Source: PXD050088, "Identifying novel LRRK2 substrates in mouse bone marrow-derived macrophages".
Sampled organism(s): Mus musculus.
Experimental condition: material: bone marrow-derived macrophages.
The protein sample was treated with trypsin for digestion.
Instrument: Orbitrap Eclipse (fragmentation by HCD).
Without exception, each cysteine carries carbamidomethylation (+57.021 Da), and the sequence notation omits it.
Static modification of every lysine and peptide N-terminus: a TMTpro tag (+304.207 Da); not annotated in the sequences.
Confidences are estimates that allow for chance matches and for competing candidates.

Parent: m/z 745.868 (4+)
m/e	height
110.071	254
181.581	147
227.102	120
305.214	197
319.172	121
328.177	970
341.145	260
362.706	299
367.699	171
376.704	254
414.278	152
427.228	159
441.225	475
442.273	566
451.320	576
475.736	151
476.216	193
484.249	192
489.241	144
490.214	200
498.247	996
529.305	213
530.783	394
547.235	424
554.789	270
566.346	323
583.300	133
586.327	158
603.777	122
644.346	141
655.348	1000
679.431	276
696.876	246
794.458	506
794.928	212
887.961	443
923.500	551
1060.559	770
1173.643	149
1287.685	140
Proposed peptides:
  HSGS[Phospho]PENLGESTLNIHEDLDK | 99%
Calculated monoisotopic mass: 2979.4472 Da
Bond coverage: 15 of 20
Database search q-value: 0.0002
Protein match: Nuclear receptor coactivator 7 (Ncoa7, Q6DFV7)
Taxon: Mus musculus
Stretches of unproven order: S4-E6, G9-E10, S11-L13
What each peak is: 110.071 imm. H; 227.102 int(PE); 305.214 whole tag; 328.177 b4-H3PO4^2; 341.145 int(PEN); 376.704 b5-H3PO4^2; 414.278 a1; 441.225 b6-H3PO4^2; 442.273 b1; 451.320 y1; 490.214 b6^2; 498.247 b7-H3PO4^2; 529.305 b2; 530.783 y6^2; 547.235 b7^2; 554.789 b8-H3PO4^2; 566.346 y2; 583.300 b9-H3PO4^2; 586.327 b3; 603.777 b8^2; 644.346 y8^2; 655.348 b4-H3PO4; 679.431 y3; 794.458 y4; 794.928 y11^2; 887.961 y13^2; 923.500 y5; 1060.559 y6; 1173.643 y7; 1287.685 y8